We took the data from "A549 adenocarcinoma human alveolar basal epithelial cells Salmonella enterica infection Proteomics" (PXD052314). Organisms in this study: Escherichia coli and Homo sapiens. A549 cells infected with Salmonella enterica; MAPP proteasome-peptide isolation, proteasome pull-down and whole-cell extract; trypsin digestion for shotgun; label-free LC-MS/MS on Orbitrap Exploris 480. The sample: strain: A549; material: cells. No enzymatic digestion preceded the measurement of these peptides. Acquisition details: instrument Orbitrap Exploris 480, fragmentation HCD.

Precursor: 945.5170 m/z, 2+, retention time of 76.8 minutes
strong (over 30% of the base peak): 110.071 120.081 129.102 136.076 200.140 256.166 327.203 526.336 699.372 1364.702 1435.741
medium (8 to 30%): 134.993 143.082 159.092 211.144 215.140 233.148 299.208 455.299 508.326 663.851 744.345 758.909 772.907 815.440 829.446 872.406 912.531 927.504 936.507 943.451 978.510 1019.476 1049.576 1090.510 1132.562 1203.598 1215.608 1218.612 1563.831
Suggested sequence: AALAKAPFAAHGYGAFLTL - near certain, 99%
Formula: C91H136N22O22
Matched intensity: 66%
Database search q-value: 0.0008
Annotation: 233.15 y2 +TL, 978.51 y9, 1364.70 y13, 1435.74 y14 +A, 1563.83 y15 +K, 143.08 b2 +AA, 256.17 b3 +L, 327.20 b4 +A, 455.30 b5 +K, 526.34 b6 +A, 912.53 b10, 663.85 b14^2, 699.37 b15^2 +A, 772.91 b16^2 +F, 829.45 b17^2 +L, 215.14 y2-H2O, 508.33 b6-H2O, 299.21 a4, 936.51 p-H2O^2, 200.14 int. AK, 110.07 imm. H, 120.08 imm. F, 136.08 imm. Y